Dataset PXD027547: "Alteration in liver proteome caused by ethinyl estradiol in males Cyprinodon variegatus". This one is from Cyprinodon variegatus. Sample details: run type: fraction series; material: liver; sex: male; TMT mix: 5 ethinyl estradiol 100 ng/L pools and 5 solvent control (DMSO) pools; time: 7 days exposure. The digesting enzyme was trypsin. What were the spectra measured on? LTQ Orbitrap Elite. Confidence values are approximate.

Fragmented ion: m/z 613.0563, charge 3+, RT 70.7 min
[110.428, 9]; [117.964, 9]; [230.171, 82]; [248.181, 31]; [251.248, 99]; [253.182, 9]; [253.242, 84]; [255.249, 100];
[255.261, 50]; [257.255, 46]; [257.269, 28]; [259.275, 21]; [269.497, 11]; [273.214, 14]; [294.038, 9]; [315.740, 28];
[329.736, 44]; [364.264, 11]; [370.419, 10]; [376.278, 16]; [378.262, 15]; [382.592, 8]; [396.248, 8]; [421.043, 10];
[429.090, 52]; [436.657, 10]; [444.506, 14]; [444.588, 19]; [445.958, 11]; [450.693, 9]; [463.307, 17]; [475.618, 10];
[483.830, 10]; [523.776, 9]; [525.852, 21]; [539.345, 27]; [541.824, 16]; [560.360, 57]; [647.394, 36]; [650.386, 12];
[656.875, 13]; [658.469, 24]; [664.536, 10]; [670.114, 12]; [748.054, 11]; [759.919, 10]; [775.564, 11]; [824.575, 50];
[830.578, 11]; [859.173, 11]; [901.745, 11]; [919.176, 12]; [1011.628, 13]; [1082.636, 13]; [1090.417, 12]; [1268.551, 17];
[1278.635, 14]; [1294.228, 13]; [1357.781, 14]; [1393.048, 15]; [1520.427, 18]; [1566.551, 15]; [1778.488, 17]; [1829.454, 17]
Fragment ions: 230.171 is tag ion; 273.214 is a1; 329.736 is b2++; 376.278 is y1; 378.262 is b3++; 463.307 is y2; 539.345 is b6++; 541.824 is y8++; 560.360 is y3; 647.394 is y4; 658.469 is b2; 1082.636 is y8
Call: (tmt)-AK(tmt)PPPQISPSK(tmt)
Posterior probability: 99%
PTMs: a TMT 6/10/11-plex tag on the N-terminus, a TMT 6/10/11-plex tag on K2 and a TMT 6/10/11-plex tag on K11
Molecular formula: C76[13C]12H148N17[15N]3O21
Calculated monoisotopic mass: 1836.1442 Da
Error: +1.6 ppm
Bond coverage: 7 of 10
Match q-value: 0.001
Source protein: BCAS3 microtubule associated cell migration factor (A0A3Q2DCQ8)
Organism: Cyprinodon variegatus
Observed mass: 1836.147 Da
Order taken from the database: A1-K2, P4-Q6